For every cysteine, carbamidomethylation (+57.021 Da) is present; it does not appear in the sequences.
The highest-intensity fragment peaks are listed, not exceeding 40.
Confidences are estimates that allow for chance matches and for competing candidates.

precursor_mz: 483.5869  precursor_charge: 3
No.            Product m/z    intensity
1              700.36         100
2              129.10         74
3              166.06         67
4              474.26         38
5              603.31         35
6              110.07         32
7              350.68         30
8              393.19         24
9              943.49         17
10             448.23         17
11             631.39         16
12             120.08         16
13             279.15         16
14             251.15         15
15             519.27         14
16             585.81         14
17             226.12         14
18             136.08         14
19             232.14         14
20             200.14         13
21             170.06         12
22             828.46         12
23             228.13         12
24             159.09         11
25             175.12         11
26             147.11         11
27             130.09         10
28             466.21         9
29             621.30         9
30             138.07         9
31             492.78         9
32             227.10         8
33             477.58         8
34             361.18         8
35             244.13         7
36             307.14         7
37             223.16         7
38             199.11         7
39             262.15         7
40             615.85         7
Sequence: (fo)-HINIDKPELEGR - very likely, 85%
Chemical formula: C62H101N19O21
Explained intensity: 66%
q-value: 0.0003
Source protein: Mitochondrial inner membrane m-AAA protease component YTA12 (YTA12, P40341)
Residues: 513-524
Species: Saccharomyces cerevisiae
Precursor neutral mass: 1447.739 Da
Fragment assignments: immonium H = 110.07; a1 = 138.07; b1 = 166.06; y1 = 175.12; int(PE-CO) = 199.11; int(IN-CO) = 200.14; int(PE) = 227.10; int(IN) = 228.13; y2 = 232.14; int(DK) = 244.13; a2 = 251.15; b2 = 279.15; y6++ = 350.68; y3 = 361.18; b3 = 393.19; y4 = 474.26; parent-H2O+++ = 477.58; y10++ = 585.81; y5 = 603.31; b5 = 621.30; y6 = 700.36; y7 = 828.46; y8 = 943.49

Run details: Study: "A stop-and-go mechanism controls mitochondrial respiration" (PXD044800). Species sampled: Saccharomyces cerevisiae. Sample conditions: material: mitochondria. Proteins were cut into peptides with trypsin. Acquisition was done on Orbitrap Exploris 480.